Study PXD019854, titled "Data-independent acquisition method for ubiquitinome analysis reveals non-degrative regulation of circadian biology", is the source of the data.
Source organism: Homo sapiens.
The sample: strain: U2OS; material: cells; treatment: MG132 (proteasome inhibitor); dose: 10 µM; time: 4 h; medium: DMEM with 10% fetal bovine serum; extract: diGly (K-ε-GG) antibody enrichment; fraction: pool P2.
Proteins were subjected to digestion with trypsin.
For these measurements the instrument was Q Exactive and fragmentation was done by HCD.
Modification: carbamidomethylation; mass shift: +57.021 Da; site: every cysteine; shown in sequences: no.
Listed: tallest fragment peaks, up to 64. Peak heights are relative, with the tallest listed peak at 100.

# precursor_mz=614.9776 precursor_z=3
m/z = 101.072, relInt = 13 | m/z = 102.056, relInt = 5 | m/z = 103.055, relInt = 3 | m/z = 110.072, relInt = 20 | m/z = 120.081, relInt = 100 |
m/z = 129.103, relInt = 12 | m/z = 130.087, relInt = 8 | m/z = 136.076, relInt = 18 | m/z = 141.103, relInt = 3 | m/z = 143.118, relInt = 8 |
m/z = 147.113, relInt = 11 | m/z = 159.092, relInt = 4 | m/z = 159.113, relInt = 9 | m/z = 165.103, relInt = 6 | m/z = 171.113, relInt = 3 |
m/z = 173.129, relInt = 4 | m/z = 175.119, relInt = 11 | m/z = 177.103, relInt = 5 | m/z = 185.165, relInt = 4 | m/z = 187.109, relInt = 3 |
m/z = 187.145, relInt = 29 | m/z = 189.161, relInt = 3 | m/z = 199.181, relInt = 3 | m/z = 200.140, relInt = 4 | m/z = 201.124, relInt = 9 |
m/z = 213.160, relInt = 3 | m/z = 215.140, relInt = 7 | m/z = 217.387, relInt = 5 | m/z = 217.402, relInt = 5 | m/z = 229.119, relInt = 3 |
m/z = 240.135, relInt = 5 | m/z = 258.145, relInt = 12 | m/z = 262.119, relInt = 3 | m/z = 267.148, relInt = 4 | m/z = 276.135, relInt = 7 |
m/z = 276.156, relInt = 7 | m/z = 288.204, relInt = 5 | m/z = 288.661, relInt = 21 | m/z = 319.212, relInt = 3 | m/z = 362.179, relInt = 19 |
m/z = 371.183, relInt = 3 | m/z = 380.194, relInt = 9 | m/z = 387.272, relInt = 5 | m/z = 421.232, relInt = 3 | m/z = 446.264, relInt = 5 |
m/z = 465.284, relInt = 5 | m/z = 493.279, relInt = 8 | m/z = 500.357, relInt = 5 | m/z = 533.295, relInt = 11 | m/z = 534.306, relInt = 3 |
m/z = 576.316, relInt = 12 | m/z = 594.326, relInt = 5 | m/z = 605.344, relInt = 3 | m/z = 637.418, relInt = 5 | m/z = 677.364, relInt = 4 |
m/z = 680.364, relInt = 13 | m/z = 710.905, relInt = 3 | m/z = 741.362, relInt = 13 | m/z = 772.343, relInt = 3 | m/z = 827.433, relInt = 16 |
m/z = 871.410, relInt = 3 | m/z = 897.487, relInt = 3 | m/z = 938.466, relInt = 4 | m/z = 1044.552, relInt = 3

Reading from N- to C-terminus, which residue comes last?
Lysine, K.

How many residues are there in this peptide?
The peptide has 16 residues.

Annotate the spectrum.
imm Q at 101.072; imm E at 102.056; imm F at 120.081; y1-H2O at 129.103; y1-NH3 at 130.087; int(GI-CO) at 143.118; y1 at 147.113; int(GI) at 171.113; b2-H2O at 177.103; int(IT-CO) at 187.145; int(IT) at 215.140; y2-H2O at 258.145; y5++ at 267.148; int(FQ) at 276.135; y2 at 276.156; b4-H2O at 362.179; b4 at 380.194; y4 at 446.264; a5 at 465.284; b5 at 493.279; y5 at 533.295; b6-H2O at 576.316; b6 at 594.326; b7-CH4SO at 677.364; y6 at 680.364; b7 at 741.362; y7 at 827.433; b8-NH3 at 871.410; y8-NH3 at 938.466

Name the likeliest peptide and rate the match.
PPANITM[+15.9949]FQFFSGIEK
Confidence: firm, 99%
Could also be: none close

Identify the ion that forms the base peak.
m/z 120.081: imm F, the immonium ion of phenylalanine.